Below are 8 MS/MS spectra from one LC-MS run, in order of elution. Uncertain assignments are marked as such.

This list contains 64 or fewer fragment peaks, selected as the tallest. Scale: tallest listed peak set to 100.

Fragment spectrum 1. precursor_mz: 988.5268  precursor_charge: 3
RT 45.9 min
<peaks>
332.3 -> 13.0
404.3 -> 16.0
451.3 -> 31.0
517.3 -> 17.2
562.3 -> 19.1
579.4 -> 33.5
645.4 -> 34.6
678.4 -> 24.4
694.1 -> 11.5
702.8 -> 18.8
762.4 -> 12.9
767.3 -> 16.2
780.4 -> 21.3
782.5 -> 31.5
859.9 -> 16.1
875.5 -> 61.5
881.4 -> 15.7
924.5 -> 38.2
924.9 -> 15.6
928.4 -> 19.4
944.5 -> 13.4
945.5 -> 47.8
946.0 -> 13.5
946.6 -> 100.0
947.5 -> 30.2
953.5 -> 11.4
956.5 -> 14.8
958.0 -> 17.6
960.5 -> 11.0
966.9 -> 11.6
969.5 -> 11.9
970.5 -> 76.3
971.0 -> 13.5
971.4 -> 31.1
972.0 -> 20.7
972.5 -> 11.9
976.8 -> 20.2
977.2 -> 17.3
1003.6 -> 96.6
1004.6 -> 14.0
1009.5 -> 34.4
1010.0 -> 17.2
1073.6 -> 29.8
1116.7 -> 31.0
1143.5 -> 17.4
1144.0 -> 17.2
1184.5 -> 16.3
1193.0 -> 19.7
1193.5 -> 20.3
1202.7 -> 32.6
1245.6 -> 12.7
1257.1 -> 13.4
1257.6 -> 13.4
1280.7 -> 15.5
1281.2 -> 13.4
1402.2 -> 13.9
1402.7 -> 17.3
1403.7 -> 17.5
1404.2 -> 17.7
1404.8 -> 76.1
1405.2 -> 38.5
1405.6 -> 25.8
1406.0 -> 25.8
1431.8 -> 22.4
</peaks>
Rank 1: VLQHYQESDK[TMTpro]GEELGPGNVQK[TMTpro] 90%
Molecular formula: C117[13C]14H209N31[15N]4O42
Taxon: Homo sapiens
Residues the ladder does not order: V1-Q3, H4-K10, G11-E12, P16-N18
Fragment annotation: 451.3 y(1) +K[TMTpro], 579.4 y(2) +Q, 678.4 y(3) +V, 946.6 y(6) +PGN, 1003.6 y(7) +G, 1116.7 y(8) +L, 1245.6 y(9) +E, 1431.8 y(11) +GE, 875.5 y(18)+++, 859.9 b(12)++, 924.5 b(13)++ +E, 1009.5 b(15)++ +LG, 1143.5 b(18)++ +PGN, 1193.0 b(19)++ +V, 1257.1 b(20)++ +Q, 562.3 y(2)-NH3, 881.4 b(7)-NH3, 972.0 b(14)-H2O++, 947.5 y(6) isotope, 1004.6 y(7) isotope

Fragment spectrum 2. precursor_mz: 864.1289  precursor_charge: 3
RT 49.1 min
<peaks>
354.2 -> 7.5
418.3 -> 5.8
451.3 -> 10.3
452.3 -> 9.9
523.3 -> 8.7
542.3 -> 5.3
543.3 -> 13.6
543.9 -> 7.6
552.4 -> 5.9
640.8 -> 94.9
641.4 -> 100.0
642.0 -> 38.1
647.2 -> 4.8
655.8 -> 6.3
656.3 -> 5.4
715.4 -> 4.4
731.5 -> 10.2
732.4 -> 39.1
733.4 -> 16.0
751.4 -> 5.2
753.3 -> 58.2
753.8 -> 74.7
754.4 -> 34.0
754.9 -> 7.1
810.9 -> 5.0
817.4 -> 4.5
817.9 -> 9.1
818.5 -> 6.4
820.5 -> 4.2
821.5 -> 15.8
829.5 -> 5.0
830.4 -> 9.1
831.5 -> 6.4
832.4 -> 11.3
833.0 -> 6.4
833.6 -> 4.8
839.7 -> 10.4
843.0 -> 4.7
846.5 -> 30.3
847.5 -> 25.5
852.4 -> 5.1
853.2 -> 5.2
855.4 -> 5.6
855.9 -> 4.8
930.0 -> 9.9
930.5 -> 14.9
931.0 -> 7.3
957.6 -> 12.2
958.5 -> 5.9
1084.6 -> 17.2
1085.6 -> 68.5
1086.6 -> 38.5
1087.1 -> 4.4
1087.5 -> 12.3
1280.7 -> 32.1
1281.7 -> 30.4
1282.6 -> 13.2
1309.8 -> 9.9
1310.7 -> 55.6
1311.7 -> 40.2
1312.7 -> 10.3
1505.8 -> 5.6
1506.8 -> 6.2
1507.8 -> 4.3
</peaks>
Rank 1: [TMTpro]-IGQQ[Deamidated]PQQPGAPPQQDYTK[TMTpro] 45%; or [TMTpro]-IGQ[Deamidated]QPQQPGAPPQQDYTK[TMTpro] 35%; or [TMTpro]-IGQQPQ[Deamidated]QPGAPPQQDYTK[TMTpro] 10%
The doubt is over which residue is modified.
Taxon: Homo sapiens
Fragment annotation (top candidate): 451.3 y(1) +K[TMTpro], 552.4 y(2) +T, 830.4 y(4) +DY, 1086.6 y(6) +QQ, 1280.7 y(8) +PP, 640.8 y(8)++, 1505.8 y(11) +PGA, 753.8 y(11)++, 817.9 y(12)++ +Q, 930.5 y(14)++ +PQ, 1087.1 y(17)++ +GQQ[Deamidated], 418.3 b(1) +[TMTpro]-I, 732.4 b(4) +GQQ[Deamidated], 829.5 b(5) +P, 957.6 b(6) +Q, 1085.6 b(7) +Q, 543.3 b(7)++, 1310.7 b(10) +PGA, 655.8 b(10)++, 733.4 b(4) isotope, 1281.7 y(8) isotope, 1311.7 b(10) isotope, 1506.8 y(11) isotope

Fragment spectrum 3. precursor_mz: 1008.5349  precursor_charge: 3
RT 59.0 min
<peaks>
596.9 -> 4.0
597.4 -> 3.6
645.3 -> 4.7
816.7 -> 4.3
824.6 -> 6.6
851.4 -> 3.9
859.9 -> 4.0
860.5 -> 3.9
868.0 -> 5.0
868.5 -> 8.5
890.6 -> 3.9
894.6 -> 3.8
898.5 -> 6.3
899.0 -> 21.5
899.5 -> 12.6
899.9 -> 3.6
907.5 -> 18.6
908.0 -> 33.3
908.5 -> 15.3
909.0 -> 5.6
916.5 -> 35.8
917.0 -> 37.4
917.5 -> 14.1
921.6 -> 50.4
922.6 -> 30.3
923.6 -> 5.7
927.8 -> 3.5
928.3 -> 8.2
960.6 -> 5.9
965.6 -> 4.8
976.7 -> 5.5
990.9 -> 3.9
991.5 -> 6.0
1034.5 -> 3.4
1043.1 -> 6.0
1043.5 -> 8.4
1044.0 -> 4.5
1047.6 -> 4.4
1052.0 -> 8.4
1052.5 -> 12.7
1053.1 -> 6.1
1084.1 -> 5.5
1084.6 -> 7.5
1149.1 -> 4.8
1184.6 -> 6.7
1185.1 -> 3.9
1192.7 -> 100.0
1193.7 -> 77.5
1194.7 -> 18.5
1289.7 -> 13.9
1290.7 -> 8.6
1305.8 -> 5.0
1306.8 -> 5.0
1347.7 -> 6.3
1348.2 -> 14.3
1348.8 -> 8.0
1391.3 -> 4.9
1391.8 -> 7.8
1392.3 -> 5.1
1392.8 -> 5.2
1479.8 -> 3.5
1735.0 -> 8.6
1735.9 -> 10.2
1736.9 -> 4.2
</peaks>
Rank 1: NQSPTEAEK[TMTpro]PASSSLPSSPPPQLLTR 90%
Molecular formula: C124[13C]7H216N34[15N]2O45
Taxon: Homo sapiens
Residues the ladder does not order: N1-Q2, P4-E8, P10-S12, P16-S18, P20-R26
Fragment annotation: 824.6 y(7), 921.6 y(8) +P, 1192.7 y(11) +PSS, 596.9 y(11)++, 1305.8 y(12) +L, 1479.8 y(14) +SS, 1735.0 y(17) +PAS, 868.0 y(17)++, 1084.1 y(18)++ +K[TMTpro], 1348.2 y(23)++, 899.0 y(23)+++, 1391.3 y(24)++ +S, 928.3 y(24)+++, 1289.7 b(9), 645.3 b(9)++, 816.7 b(13)++, 916.5 b(15)++ +SL, 1052.0 b(18)++ +PSS, 991.5 y(9)-NH3, 907.5 b(15)-H2O++, 922.6 y(8) isotope, 1193.7 y(11) isotope, 1290.7 b(9) isotope, 1306.8 y(12) isotope, 1735.9 y(17) isotope

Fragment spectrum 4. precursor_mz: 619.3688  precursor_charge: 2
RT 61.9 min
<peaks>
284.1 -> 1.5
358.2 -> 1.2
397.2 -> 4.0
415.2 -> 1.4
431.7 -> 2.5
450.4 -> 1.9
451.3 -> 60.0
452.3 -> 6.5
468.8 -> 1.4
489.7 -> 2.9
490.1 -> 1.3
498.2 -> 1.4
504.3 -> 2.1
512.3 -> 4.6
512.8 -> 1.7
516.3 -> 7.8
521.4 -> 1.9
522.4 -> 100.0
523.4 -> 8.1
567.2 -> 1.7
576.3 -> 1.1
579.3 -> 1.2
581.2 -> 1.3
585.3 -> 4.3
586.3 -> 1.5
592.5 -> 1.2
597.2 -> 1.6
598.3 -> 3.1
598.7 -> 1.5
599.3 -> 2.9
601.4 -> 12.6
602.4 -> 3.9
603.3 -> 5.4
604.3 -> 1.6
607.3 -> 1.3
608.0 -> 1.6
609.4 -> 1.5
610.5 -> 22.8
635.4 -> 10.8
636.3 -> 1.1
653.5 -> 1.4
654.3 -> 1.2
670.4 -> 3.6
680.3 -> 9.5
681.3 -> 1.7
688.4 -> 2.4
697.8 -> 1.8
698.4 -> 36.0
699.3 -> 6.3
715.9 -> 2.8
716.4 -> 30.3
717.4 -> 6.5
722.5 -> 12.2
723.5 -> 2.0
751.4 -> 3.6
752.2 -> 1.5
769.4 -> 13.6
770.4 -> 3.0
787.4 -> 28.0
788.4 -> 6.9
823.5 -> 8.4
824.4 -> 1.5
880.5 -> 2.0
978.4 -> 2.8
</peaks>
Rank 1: DVSLTSLAK[TMTpro] 99%
Molecular formula: C48[13C]7H97N11[15N]2O18
Taxon: Homo sapiens
Residues the ladder does not order: D1-V2, S3-L4
Fragment annotation: 451.3 y(1) +K[TMTpro], 522.4 y(2) +A, 635.4 y(3) +L, 722.5 y(4) +S, 823.5 y(5) +T, 512.3 y(7)++ +SL, 516.3 b(5), 603.3 b(6) +S, 716.4 b(7) +L, 787.4 b(8) +A, 504.3 y(2)-H2O, 397.2 b(4)-H2O, 585.3 b(6)-H2O, 698.4 b(7)-H2O, 769.4 b(8)-H2O, 688.4 a(7), 610.5 prec-H2O++, 452.3 y(1) isotope, 523.4 y(2) isotope, 586.3 b(6)-H2O isotope, 604.3 b(6) isotope, 636.3 y(3) isotope, 699.3 b(7)-H2O isotope, 717.4 b(7) isotope, 723.5 y(4) isotope, 770.4 b(8)-H2O isotope, 788.4 b(8) isotope, 824.4 y(5) isotope

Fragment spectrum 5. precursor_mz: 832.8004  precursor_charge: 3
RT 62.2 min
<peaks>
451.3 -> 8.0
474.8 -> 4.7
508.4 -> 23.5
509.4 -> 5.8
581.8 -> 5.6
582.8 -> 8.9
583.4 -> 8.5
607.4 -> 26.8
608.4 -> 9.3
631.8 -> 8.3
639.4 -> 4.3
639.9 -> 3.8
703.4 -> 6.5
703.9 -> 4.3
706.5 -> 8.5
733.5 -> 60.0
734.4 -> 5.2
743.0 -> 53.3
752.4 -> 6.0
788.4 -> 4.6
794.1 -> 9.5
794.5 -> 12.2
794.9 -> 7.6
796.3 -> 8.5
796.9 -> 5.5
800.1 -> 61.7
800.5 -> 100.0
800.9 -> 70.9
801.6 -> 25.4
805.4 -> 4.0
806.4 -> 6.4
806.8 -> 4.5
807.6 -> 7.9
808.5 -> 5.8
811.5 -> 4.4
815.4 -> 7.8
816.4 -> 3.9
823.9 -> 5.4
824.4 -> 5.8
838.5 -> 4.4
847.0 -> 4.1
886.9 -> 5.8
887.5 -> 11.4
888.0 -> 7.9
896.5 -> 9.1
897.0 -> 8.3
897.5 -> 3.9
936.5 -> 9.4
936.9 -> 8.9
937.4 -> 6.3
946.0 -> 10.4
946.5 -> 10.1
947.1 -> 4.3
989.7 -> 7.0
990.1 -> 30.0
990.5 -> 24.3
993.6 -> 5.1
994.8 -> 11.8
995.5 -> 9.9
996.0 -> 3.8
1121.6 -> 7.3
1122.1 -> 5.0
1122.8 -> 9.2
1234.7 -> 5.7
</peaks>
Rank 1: [TMTpro]-K[TMTpro]AAS[Phospho]TDLGAGETVVGK[TMTpro] 90%
Molecular formula: C87[13C]21H186N21[15N]6O36P
Taxon: Homo sapiens
Residues the ladder does not order: K1-D6, G8-A9, G10-E11
Fragment annotation: 451.3 y(1) +K[TMTpro], 508.4 y(2) +G, 607.4 y(3) +V, 706.5 y(4) +V, 807.6 y(5) +T, 993.6 y(7) +GE, 1121.6 y(9) +GA, 1234.7 y(10) +L, 631.8 b(6)++, 752.4 b(9)++ +LGA, 995.5 b(14)++, 474.8 b(4)-H3PO4++, 582.8 b(6)-H3PO4++, 639.4 b(7)-H3PO4++, 703.4 b(9)-H3PO4++, 847.0 b(12)-H3PO4++, 897.0 b(13)-H3PO4++, 796.3 b(11)-H3PO4++ or y(14)-H3PO4++, 936.5 y(6) or b(13)-H2O++, 800.5 prec-H3PO4+++, 509.4 y(2) isotope, 608.4 y(3) isotope

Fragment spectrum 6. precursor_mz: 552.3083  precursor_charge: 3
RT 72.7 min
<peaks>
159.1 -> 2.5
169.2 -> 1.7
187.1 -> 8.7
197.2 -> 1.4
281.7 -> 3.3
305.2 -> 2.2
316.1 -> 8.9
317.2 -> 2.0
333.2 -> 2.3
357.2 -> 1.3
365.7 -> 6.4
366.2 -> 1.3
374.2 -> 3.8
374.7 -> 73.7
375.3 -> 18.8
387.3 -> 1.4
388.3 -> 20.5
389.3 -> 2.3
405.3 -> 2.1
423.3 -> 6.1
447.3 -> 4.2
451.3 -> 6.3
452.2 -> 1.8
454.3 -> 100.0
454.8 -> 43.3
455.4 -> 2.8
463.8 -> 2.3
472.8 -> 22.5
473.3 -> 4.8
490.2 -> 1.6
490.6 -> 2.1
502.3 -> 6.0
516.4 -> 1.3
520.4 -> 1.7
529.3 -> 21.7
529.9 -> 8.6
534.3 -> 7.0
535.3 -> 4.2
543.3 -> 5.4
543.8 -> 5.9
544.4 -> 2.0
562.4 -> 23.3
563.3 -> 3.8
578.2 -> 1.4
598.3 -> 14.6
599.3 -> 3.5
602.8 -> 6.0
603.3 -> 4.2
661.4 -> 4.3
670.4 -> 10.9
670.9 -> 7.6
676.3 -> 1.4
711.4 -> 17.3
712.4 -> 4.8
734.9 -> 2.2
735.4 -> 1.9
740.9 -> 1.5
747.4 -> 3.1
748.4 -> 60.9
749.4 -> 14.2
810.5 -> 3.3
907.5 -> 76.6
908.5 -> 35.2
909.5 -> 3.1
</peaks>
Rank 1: DAEK[TMTpro]PVLFFER 99%
Molecular formula: C71[13C]7H120N16[15N]2O21
Taxon: Homo sapiens
Residues the ladder does not order: D1-A2, F9-R11
Fragment annotation: 451.3 y(3) +FER, 598.3 y(4) +F, 711.4 y(5) +L, 810.5 y(6) +V, 907.5 y(7) +P, 454.3 y(7)++, 670.4 y(8)++ +K[TMTpro], 734.9 y(9)++ +E, 187.1 b(2) +DA, 316.1 b(3) +E, 748.4 b(4) +K[TMTpro], 374.7 b(4)++, 423.3 b(5)++ +P, 472.8 b(6)++ +V, 529.3 b(7)++ +L, 602.8 b(8)++ +F, 159.1 a(2), 452.2 y(3) isotope, 599.3 y(4) isotope, 712.4 y(5) isotope, 749.4 b(4) isotope, 908.5 y(7) isotope

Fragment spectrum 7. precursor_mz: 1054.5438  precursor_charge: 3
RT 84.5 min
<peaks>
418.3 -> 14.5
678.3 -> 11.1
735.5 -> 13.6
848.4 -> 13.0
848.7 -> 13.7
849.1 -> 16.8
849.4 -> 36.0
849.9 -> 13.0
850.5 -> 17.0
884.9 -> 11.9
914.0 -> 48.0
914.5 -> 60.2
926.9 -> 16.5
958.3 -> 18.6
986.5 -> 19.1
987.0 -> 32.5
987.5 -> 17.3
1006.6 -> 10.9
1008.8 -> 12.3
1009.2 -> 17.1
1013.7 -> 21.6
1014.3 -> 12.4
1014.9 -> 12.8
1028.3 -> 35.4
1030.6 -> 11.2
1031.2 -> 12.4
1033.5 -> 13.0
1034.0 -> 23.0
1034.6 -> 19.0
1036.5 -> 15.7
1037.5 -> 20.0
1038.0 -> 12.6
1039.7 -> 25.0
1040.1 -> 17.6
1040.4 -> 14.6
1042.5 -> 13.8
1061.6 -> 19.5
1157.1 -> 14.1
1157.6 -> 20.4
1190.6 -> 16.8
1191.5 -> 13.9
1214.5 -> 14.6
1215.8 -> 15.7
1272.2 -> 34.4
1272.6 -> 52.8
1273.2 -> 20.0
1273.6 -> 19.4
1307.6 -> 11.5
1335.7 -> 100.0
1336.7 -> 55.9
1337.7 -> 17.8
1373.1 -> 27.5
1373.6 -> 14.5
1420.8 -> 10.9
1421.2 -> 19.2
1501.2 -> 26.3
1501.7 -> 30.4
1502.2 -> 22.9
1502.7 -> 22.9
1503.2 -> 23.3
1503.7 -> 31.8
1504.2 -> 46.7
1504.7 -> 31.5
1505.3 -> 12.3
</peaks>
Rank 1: [TMTpro]-ITSENPDEGFK[TMTpro]PSSGTVQ[Deamidated]ELNFR 60%
Fragment annotation: 678.3 y(5), 1335.7 y(12), 884.9 y(13)++ +K[TMTpro], 958.3 y(14)++ +F, 987.0 y(15)++ +G, 1157.1 y(18)++ +PDE, 1214.5 y(19)++ +N, 1373.1 y(22)++ +TSE, 418.3 b(1) +[TMTpro]-I, 735.5 b(4) +TSE, 849.4 b(5) +N, 1061.6 b(7) +PD, 1190.6 b(8) +E, 914.0 b(11)++ +GFK[TMTpro], 1307.6 b(19)++, 1421.2 b(21)++ +LN, 1191.5 b(8) isotope, 1336.7 y(12) isotope

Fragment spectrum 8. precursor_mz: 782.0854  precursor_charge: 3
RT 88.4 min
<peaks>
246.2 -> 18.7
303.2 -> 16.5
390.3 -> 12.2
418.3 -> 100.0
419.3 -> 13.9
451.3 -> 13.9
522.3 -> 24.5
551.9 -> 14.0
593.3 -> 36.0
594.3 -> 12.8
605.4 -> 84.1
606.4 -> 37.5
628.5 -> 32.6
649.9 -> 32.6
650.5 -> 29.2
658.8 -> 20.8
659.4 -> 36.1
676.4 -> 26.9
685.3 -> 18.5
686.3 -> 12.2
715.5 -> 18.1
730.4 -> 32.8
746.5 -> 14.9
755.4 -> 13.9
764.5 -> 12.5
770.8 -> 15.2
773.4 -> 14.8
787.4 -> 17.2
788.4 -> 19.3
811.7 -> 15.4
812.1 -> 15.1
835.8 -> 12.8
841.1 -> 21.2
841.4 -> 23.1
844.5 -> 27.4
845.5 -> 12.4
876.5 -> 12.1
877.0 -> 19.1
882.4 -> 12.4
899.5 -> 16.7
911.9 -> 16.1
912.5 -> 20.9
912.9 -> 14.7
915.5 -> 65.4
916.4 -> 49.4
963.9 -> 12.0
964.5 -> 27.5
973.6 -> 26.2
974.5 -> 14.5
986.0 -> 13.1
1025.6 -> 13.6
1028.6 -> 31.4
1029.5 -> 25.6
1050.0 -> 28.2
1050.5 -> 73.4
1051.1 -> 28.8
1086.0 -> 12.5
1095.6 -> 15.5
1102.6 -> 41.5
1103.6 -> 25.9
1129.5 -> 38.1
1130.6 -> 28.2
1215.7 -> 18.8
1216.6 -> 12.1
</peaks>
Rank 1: [TMTpro]-IPLSQ[Deamidated]EEITLQGHAFEAR 98%
Molecular formula: C98[13C]7H167N25[15N]2O33
Taxon: Homo sapiens
Residues the ladder does not order: P2-L3, S4-Q5, A17-R18
Fragment annotation: 246.2 y(2) +AR, 522.3 y(4) +FE, 593.3 y(5) +A, 730.4 y(6) +H, 787.4 y(7) +G, 915.5 y(8) +Q, 1028.6 y(9) +L, 1129.5 y(10) +T, 964.5 y(17)++, 418.3 b(1) +[TMTpro]-I, 628.5 b(3) +PL, 844.5 b(5) +SQ[Deamidated], 973.6 b(6) +E, 1102.6 b(7) +E, 1215.7 b(8) +I, 658.8 b(9)++ +T, 877.0 b(13)++, 912.5 b(14)++ +A, 986.0 b(15)++ +F, 1050.5 b(16)++ +E, 649.9 b(9)-H2O++, 390.3 a(1), 715.5 b(4) or b(10)++, 419.3 b(1) isotope, 594.3 y(5) isotope, 845.5 b(5) isotope, 974.5 b(6) isotope, 1029.5 y(9) isotope, 1103.6 b(7) isotope, 1130.6 y(10) isotope, 1216.6 b(8) isotope

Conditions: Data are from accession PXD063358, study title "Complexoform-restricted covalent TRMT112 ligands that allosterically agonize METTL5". Taxonomy: Homo sapiens. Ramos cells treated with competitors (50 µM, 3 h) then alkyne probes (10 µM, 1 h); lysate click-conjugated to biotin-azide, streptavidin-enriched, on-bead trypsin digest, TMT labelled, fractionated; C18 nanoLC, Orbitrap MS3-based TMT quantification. Experimental condition: strain: Ramos; material: cells; extract: streptavidin enrichment of probe-labelled proteins (protein-directed ABPP); method: TMT multiplex, MS3, Orbitrap; multiplexed conditions: DMSO or competitors FWG-1A, FWG-1B, FWG-2A, FWG-2B (50 µM, 3 h) followed by alkyne probes FWG-3A, FWG-3B, FWG-4A, FWG-4B (10 µM, 1 h); fraction: 06. The peptides come from proteins digested with trypsin. Fragmentation: CID. Fragment tolerance: 0.5 m/z.